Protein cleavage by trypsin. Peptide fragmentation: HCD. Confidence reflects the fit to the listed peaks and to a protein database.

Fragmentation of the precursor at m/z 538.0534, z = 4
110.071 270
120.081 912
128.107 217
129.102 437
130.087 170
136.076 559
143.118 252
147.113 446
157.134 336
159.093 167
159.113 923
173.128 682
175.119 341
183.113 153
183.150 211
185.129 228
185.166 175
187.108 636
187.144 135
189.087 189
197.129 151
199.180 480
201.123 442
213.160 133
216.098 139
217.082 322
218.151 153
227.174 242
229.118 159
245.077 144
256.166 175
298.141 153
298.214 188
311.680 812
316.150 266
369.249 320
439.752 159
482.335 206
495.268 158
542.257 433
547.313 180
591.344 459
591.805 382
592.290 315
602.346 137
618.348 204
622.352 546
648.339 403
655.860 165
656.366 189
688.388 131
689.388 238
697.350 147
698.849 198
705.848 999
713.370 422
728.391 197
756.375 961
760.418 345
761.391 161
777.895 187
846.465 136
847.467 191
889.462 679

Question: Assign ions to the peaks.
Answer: {"147.113": "y1 +K", "218.151": "y2 +A", "591.344": "y12++", "655.860": "y13++ +E", "713.370": "y14++ +D", "777.895": "y15++ +E", "227.174": "b2 +LL", "298.214": "b3 +A", "369.249": "b4 +A", "482.335": "b5 +L", "129.102": "y1-H2O", "130.087": "y1-NH3", "201.123": "y2-NH3", "199.180": "a2", "656.366": "y13++ 13C"}

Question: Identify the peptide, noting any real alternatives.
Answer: LLAALLEDEGGNGRPLLQAAK, 99%

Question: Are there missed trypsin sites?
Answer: None present.

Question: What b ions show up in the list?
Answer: b2, b3, b4 and b5.